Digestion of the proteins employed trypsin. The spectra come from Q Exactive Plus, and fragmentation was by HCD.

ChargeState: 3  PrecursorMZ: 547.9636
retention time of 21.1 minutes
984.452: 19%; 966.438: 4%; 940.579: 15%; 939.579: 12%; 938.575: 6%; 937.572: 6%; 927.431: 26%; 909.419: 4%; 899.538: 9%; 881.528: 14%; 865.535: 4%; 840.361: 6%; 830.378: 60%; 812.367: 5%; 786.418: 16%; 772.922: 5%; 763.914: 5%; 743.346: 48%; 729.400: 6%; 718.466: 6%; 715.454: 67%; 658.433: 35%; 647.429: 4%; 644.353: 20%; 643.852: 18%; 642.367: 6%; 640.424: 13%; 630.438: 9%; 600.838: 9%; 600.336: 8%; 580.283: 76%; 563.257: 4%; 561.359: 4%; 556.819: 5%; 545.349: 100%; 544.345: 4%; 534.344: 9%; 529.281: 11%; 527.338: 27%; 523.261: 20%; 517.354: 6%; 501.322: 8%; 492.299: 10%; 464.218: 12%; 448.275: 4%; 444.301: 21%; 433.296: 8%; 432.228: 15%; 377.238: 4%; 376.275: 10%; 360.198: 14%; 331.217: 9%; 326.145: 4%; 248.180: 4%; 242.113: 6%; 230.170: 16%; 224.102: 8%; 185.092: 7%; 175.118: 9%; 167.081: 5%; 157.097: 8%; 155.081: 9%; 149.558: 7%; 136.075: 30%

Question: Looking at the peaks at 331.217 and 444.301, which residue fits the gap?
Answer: Delta = 113.084; match: leucine or isoleucine (L/I) (residue mass 113.084).

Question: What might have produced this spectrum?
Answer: (+229.16)-TLTIGPSYGYGQR (0.99)

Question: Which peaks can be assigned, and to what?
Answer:
136.075: immonium Y
155.081: internal GP
157.097: internal PS-CO
167.081: internal PS-H2O
175.118: y1
185.092: internal PS
224.102: internal GPS-H2O
230.170: whole tag
242.113: internal GPS
331.217: b1
360.198: y3
444.301: b2
464.218: y8++
517.354: a3
523.261: y4
527.338: b3-H2O
545.349: b3
563.257: y5-NH3
580.283: y5
630.438: a4
640.424: b4-H2O
658.433: b4
715.454: b5
743.346: y6
812.367: y7-H2O
830.378: y7
881.528: b7-H2O
899.538: b7
909.419: y8-H2O
927.431: y8
966.438: y9-H2O
984.452: y9

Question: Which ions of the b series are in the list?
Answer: b1, b2, b3, b4, b5 and b7.

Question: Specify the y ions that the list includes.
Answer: y1, y3, y4, y5, y6, y7, y8 and y9.

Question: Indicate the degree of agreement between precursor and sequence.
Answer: The expected m/z is 547.9648, making the error -2.2 ppm.